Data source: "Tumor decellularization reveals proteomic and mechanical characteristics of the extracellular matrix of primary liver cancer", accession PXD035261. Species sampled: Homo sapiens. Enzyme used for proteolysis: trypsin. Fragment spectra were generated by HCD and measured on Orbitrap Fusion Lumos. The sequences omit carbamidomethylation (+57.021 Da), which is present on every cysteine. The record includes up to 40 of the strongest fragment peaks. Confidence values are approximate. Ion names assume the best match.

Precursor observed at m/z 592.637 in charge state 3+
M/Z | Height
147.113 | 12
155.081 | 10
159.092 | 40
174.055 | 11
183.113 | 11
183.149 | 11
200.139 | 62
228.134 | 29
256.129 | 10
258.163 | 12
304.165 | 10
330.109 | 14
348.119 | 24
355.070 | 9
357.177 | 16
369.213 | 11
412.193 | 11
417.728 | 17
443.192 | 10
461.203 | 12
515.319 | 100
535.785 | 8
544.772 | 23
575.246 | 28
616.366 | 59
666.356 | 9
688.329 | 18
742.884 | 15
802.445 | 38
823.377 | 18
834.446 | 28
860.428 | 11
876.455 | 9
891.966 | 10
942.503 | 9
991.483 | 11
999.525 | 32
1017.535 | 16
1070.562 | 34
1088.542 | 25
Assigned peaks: 515.319 (y5) | 200.139 (a2) | 616.366 (y6) | 159.092 (immonium W) | 802.445 (y7) | 1070.562 (y11-18) | 999.525 (y10-18) | 228.134 (b2) | 575.246 (b4) | 348.119 (internal EW(diox)) | 688.329 (b5) | 357.177 (b3) | 1017.535 (y10) | 330.109 (internal EW(diox)-18) | 461.203 (internal LEW(diox)) | 147.113 (y1) | 258.163 (y5^2+) | 369.213 (internal PSAL) | 256.129 (internal PSA) | 443.192 (internal LEW(diox)-18) | 942.503 (y9-18) | 535.785 (y11-18^2+)
Proposed peptides:
  NLEW(diox)IAGGTWTPSALK	0.90
Modifications: dioxidation on W4 | Calculated monoisotopic mass: 1774.8890 Da | Intensity explained: 71% | Cleavages seen: 9 of 15 | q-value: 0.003 | From protein: Collagen alpha-2(VI) chain (COL6A2, P12110) | Residues whose order the peaks leave open: N1-L2, G7-T9, P12-L15